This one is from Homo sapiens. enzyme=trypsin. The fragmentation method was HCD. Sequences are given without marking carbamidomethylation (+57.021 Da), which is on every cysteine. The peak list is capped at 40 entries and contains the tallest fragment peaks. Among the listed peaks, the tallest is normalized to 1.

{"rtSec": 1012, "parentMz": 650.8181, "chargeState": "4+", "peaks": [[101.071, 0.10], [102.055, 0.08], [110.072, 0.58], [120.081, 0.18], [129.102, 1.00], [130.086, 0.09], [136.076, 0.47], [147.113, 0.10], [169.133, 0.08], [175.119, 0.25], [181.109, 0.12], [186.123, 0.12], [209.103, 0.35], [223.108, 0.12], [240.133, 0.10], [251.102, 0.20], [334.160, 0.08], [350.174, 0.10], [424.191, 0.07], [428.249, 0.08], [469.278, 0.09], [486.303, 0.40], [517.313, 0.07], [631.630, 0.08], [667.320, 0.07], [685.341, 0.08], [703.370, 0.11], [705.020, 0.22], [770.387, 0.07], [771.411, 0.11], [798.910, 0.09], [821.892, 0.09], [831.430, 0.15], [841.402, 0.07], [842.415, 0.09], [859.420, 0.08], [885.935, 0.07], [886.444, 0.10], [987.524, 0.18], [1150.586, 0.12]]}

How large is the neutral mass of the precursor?
In daltons, 2599.243, from (m/z − 1.00728) × 4.

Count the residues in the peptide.
Residue count: 24.

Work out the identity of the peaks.
101.071 -> immonium Q, 110.072 -> immonium H, 120.081 -> immonium F, 129.102 -> y1-H2O, 130.086 -> y1-NH3, 136.076 -> immonium Y, 147.113 -> y1, 181.109 -> y3²⁺, 186.123 -> internal-GK, 209.103 -> b2, 223.108 -> b6³⁺, 251.102 -> internal-YS, 334.160 -> b6²⁺, 424.191 -> b4, 517.313 -> y4, 667.320 -> b6, 703.370 -> y6, 770.387 -> y14²⁺, 798.910 -> y15²⁺, 831.430 -> y7, 842.415 -> y16²⁺, 885.935 -> y17²⁺, 886.444 -> y17²⁺ iso1, 987.524 -> y9, 1150.586 -> y10

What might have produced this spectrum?
1. HASQKDYSSGFGGKYGVQADRVDK, probability 0.99

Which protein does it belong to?
Src substrate cortactin (CTTN, Q14247), residues 148 to 171.

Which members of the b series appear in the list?
b2, b4 and b6.

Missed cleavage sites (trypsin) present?
The number of missed sites is 3: after K5, K14 and R21.

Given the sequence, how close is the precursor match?
The theoretical value, m/z 650.8177, yields a relative error of +0.7 ppm.